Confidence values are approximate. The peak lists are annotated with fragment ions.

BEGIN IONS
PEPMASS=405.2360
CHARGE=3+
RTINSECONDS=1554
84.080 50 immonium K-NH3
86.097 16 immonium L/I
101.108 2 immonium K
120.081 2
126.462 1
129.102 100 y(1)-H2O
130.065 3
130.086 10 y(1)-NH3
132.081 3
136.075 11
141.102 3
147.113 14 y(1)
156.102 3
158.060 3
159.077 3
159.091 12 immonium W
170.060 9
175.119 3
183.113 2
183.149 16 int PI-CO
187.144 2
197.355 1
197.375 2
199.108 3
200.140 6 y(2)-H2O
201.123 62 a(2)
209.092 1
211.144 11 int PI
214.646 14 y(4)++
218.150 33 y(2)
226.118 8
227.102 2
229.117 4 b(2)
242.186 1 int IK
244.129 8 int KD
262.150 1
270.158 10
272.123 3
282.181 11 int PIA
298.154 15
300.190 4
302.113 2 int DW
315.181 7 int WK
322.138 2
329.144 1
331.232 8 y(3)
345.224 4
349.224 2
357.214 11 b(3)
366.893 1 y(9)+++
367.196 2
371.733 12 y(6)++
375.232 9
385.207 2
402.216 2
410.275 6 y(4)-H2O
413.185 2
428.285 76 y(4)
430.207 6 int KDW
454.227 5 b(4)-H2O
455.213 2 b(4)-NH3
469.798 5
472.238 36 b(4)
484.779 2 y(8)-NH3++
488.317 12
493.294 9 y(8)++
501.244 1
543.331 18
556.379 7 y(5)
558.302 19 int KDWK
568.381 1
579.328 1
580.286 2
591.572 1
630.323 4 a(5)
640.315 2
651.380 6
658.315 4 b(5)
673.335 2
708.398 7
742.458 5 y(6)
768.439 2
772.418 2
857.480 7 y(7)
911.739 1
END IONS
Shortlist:
#1 DIKDWKPIAK, probability 99%
Mods: none
Elemental formula: C57H92N14O15
Explained intensity: 77%
Residues whose order the peaks leave open: none

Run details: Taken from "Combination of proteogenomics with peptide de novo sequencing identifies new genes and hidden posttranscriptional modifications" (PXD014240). The sample under study is from Sordaria macrospora. The digesting enzyme was trypsin.